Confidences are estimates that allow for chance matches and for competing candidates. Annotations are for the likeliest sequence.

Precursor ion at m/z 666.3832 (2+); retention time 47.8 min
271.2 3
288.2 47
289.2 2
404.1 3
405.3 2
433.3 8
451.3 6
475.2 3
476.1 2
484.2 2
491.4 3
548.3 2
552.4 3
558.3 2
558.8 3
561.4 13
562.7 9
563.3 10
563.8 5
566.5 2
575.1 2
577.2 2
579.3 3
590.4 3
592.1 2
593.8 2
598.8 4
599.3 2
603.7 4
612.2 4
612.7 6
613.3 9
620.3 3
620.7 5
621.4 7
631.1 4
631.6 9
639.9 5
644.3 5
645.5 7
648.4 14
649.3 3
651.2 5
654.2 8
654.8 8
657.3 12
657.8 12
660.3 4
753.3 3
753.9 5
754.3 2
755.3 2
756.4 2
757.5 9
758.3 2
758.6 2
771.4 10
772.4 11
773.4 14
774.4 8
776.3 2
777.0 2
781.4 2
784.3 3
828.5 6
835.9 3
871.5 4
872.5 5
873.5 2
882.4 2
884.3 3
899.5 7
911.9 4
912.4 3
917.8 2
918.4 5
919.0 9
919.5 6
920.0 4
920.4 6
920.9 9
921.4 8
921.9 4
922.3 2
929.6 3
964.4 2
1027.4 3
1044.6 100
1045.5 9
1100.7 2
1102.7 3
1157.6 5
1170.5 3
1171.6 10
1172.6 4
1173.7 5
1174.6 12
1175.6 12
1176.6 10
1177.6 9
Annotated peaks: 271.2 is y2-NH3, 288.2 is y2, 433.3 is b1, 561.4 is b2, 753.3 is y7-H2O, 757.5 is b4, 771.4 is y7, 828.5 is b5, 899.5 is y8, 912.4 is b6-NH3, 929.6 is b6, 1044.6 is b7, 1045.5 is b7 M+1, 1157.6 is b8
Best match: (+304.21)-QQPVATDLR
Confidence in the match: 0.99
Monoisotopic mass: 1330.7530 Da | Explained intensity: 35% | Backbone bonds with an ion: 7 of 8 | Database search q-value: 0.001 | Precursor neutral mass: 1330.752 Da

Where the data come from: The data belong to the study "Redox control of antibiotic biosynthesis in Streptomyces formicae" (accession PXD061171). Sample origin: Streptomyces formicae. Conditions of this sample: material: whole-cell biomass; medium: SFM agar; time: 5 days growth. Digestion: trypsin. MS2 spectra: CID, acquired on Orbitrap Eclipse. Expect fragment mass errors of up to 0.5 m/z.